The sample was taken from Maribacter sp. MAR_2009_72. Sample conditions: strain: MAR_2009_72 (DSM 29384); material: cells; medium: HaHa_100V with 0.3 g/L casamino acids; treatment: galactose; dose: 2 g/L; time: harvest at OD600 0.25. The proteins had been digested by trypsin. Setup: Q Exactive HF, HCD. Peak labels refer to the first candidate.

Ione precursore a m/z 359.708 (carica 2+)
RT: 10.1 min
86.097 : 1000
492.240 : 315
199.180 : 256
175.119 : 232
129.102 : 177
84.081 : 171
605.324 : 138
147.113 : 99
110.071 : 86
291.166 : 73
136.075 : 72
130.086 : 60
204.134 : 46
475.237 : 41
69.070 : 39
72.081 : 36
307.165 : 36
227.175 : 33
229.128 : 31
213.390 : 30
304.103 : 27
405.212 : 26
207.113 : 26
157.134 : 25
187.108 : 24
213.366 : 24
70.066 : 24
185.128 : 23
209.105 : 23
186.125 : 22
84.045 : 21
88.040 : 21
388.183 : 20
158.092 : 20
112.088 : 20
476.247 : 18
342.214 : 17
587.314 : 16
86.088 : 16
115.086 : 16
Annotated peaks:
84.081,K-NH3 immonium
86.097,L/I immonium
129.102,y1-H2O
130.086,y1-NH3
147.113,y1
186.125,y2-H2O
187.108,y2-NH3
199.180,a2
204.134,y2
227.175,b2
291.166,y3
388.183,y4-NH3
405.212,y4
492.240,y5
587.314,y6-H2O
605.324,y6
Best candidate: ILSNSGK
Certainty: 0.98
Elemental formula: C30H55N9O11; Backbone bonds with an ion: 6 of 6; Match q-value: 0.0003; Order not fixed by the main ion series: none